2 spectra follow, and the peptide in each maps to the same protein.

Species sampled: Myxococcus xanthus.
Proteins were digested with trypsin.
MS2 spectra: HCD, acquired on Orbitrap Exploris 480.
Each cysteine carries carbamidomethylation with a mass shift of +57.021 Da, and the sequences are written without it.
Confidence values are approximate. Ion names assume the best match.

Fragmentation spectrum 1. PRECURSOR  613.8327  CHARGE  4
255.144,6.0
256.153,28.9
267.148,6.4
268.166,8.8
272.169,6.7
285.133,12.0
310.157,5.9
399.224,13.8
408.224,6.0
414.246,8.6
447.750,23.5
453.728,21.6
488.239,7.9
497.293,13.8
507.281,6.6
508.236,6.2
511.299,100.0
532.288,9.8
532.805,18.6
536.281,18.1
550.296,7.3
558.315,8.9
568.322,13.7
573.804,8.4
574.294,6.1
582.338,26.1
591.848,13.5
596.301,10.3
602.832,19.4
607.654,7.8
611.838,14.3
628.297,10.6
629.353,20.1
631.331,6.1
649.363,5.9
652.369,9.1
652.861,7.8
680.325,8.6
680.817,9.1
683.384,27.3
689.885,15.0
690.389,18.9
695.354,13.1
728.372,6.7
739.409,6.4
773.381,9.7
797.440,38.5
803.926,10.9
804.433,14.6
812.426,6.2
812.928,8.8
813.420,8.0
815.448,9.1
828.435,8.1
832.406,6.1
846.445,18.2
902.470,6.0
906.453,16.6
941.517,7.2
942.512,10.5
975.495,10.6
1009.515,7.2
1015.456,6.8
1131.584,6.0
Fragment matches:
ion	m/z
y2 +PR	272.169
y4 +AA	414.246
y5 +P	511.299
y5²⁺	256.153
y6 +A	582.338
y7 +T	683.384
y8 +Y	846.445
y9 +E	975.495
y11 +GV	1131.584
y17²⁺	828.435
b5	558.315
b6 +A	629.353
b8 +PA	797.440
b8²⁺	399.224
b9²⁺ +P	447.750
b10²⁺ +V	497.293
b11²⁺ +A	532.805
b12²⁺ +A	568.322
b13²⁺ +S	611.838
b13³⁺	408.224
b15²⁺ +VG	689.885
b16²⁺ +V	739.409
b17²⁺ +E	803.926
y2-NH3	255.144
b13-H2O²⁺	602.832
b14-H2O²⁺	652.369
int APV	268.166
b15²⁺ M+1	690.389
b17²⁺ M+1	804.433
Peptide call: IVHHAAPAPVAASVGVEYTAPAAPR
Confidence: 99%
Not ruled out: none

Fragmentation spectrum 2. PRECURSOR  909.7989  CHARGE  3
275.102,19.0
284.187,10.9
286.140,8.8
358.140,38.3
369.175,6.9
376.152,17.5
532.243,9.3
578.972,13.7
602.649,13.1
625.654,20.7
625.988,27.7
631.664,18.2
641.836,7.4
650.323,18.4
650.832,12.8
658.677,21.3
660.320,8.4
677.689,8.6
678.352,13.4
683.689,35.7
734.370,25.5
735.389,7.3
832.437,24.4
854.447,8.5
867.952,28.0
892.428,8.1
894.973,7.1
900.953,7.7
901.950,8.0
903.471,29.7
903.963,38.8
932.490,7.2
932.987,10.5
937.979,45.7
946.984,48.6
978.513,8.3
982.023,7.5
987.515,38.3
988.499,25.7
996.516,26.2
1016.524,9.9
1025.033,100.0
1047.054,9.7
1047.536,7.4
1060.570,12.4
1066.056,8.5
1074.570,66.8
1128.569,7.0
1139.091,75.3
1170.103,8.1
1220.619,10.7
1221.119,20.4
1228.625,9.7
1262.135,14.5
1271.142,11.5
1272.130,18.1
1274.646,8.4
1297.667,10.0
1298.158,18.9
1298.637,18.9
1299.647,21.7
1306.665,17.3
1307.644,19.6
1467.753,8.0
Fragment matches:
ion	m/z
y18²⁺	854.447
b12	1228.625
b13 +A	1299.647
b13²⁺	650.323
b15 +PA	1467.753
b15²⁺	734.370
b17²⁺ +PV	832.437
b18²⁺ +A	867.952
b19²⁺ +A	903.471
b20²⁺ +S	946.984
b21²⁺ +V	996.516
b22²⁺ +G	1025.033
b23²⁺ +V	1074.570
b24²⁺ +E	1139.091
b25²⁺ +Y	1220.619
b26²⁺ +T	1271.142
b27²⁺ +A	1306.665
b19-NH3²⁺	894.973
b20-H2O²⁺	937.979
b21-H2O²⁺	987.515
b22-NH3²⁺	1016.524
b23-NH3²⁺	1066.056
b26-H2O²⁺	1262.135
b27-H2O²⁺	1297.667
b27-NH3²⁺	1298.158
int GVE	286.140
b25²⁺ M+1	1221.119
Peptide call: GQGPETTIVHHAAPAPVAASVGVEYTAP
Confidence: 99%
Not ruled out: none

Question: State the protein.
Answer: Biotin carboxyl carrier protein of acetyl-CoA carboxylase (accB, A0A7Y4IGU8).

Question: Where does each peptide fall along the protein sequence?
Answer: GQGPETTIVHHAAPAPVAASVGVEYTAP (65-92), IVHHAAPAPVAASVGVEYTAPAAPR (72-96).

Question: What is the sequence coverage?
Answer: They cover 16% of the protein, 32 of its 199 residues.